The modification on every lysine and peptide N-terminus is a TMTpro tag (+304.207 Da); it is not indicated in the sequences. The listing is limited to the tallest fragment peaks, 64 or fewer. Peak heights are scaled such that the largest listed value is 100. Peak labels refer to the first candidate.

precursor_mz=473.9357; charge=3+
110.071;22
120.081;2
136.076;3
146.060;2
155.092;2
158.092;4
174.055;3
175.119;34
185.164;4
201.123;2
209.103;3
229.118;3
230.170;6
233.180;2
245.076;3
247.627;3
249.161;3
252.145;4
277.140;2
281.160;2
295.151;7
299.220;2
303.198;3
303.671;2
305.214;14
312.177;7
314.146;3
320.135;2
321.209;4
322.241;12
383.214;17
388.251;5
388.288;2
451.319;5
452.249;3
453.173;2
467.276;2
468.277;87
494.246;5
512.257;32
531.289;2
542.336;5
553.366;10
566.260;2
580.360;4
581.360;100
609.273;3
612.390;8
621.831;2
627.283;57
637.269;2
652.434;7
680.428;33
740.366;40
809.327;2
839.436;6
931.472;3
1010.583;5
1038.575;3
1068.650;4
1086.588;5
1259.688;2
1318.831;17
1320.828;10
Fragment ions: y1 +R (175.119), y2 +H (312.177), y3 +A (383.214), y4 +E (512.257), y5 +D (627.283), y5++ (314.146), y6 +I (740.366), y7 +V (839.436), b1 +Y (468.277), b2 +L (581.360), b3 +V (680.428), y1-NH3 (158.092), y2-NH3 (295.151), y4-H2O (494.246), y4-H2O++ (247.627), y5-H2O (609.273), a2 (553.366), a3 (652.434), int ID-CO (201.123), int AH (209.103), int ID (229.118), int DE (245.076), int DEAH (453.173), immonium H (110.071), immonium Y (136.076), whole tag (305.214)
Shortlist:
1. YLVIDEAHR | 99%
Calculated monoisotopic mass: 1418.7843 Da
Mass error: +0.7 ppm
Backbone bonds with an ion: 8 of 8
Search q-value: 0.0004
Stretches of unproven order: none

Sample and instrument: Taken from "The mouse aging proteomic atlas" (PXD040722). Species: Mus musculus. Conditions of this sample: strain: C57BL/6J; genotype: wild type; mixed in run: ages 6, 15, 24 and 30 months. Digest: trypsin. The instrument was Orbitrap Fusion Lumos.